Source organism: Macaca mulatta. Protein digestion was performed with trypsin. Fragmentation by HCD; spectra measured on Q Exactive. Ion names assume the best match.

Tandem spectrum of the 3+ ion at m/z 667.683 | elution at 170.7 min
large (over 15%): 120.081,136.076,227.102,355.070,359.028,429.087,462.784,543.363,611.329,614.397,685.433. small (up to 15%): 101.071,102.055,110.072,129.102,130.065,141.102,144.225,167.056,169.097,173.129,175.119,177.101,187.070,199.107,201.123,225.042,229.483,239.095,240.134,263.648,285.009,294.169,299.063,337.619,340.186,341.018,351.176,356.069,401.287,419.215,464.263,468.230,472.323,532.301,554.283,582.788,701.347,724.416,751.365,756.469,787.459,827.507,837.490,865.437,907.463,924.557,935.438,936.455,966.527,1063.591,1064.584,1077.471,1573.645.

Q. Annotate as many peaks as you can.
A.
102.055,immonium E
173.129,a2
175.119,y1
201.123,b2
240.134,int(PAA)
401.287,y3
462.784,y10++
472.323,y4
543.363,y5
614.397,y6
685.433,y7
756.469,y8
827.507,y9
924.557,y10
1077.471,b10

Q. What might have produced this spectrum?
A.
#1 SLTEEM(ox)ALGEPAAAAAALLR 99%

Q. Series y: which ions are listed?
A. y1, y3, y4, y5, y6, y7, y8, y9 and y10.

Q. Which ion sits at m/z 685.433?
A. For m/z 685.433, the assignment is y7: the last 7 residues (AAAALLR), charge 1+.

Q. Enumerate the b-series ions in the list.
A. b2 and b10.